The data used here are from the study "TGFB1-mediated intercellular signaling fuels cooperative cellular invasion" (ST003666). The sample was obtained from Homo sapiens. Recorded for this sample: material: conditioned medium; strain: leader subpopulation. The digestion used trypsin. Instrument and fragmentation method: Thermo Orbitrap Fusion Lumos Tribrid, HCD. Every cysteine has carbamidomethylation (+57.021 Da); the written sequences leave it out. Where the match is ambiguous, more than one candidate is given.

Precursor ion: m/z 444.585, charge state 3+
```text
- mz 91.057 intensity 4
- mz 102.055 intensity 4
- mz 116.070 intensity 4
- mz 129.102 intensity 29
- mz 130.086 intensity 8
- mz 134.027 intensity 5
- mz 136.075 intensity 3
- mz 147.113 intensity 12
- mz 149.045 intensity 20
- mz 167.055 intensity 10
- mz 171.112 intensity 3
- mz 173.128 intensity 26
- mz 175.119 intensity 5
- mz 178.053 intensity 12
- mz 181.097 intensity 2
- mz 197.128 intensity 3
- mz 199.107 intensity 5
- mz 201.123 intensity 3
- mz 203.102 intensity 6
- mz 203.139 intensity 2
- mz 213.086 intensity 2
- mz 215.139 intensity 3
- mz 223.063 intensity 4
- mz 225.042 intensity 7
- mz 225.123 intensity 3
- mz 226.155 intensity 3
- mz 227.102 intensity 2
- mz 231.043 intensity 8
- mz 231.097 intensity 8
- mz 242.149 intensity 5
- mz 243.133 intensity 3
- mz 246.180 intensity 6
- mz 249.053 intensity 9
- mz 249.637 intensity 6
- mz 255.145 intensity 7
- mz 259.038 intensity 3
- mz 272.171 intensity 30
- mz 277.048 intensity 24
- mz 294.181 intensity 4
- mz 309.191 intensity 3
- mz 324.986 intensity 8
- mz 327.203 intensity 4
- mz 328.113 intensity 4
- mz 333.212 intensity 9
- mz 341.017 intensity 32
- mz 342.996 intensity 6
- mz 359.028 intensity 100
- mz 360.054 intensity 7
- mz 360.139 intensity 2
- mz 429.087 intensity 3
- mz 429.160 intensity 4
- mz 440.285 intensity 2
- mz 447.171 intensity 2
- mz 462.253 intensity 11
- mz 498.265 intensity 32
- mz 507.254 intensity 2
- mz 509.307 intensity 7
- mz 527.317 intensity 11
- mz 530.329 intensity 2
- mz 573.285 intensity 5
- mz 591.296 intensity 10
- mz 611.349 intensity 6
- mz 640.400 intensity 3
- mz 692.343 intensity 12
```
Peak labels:
y1 +K	147.11
y2 +V	246.18
y3 +S	333.21
y4 +E	462.25
y5 +E	591.30
y6 +T	692.34
b2 +SL	201.12
b5 +KPT	527.32
b6 +L	640.40
y1-H2O	129.10
y1-NH3	130.09
y5-H2O	573.29
b5-H2O	509.31
a2	173.13
int(KPT-H2O)	309.19
int(KPT)	327.20
int(TEE)	360.14
int(LKPT)	440.29
int(TEES)	447.17
imm(E)	102.06
What it could be:
1) SLKPTLTEESVK [0.99]
Chemical formula: C58H102N14O21 | Monoisotopic mass: 1330.7344 Da | Share of listed intensity explained: 29% | Cleavages seen: 8 of 11 | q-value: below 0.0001 | From protein: Cadherin-2 (CDH2, P19022) | Taxon: Homo sapiens | Observed mass: 1330.733 Da | Specificity: one end was not made by the enzyme | Order not fixed by the main ion series: S1-L2, K3-T5